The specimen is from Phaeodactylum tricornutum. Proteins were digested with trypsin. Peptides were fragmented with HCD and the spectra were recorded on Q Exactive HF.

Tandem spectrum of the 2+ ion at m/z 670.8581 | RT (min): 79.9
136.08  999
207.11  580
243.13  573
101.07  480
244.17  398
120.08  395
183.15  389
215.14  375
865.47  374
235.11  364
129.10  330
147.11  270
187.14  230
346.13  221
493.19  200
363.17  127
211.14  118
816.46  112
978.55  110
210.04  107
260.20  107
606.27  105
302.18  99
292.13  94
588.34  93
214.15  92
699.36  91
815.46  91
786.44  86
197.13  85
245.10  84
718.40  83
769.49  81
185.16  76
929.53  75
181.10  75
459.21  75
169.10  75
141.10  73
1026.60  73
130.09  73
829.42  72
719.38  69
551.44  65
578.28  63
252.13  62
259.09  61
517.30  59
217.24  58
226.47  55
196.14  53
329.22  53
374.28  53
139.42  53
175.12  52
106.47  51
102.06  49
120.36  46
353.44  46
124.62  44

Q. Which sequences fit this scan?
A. {"AYQIFSEEILK": "confident, 99%"}

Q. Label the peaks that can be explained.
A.
Imm-Q	101.07
Imm-E	102.06
Imm-F	120.08
y1-H2O	129.10
y1-NH3	130.09
Imm-Y	136.08
y1	147.11
a2	207.11
b2	235.11
y2	260.20
internal SEE	346.13
b3	363.17
internal FSEE	493.19
y6	718.40
y7	865.47
y8	978.55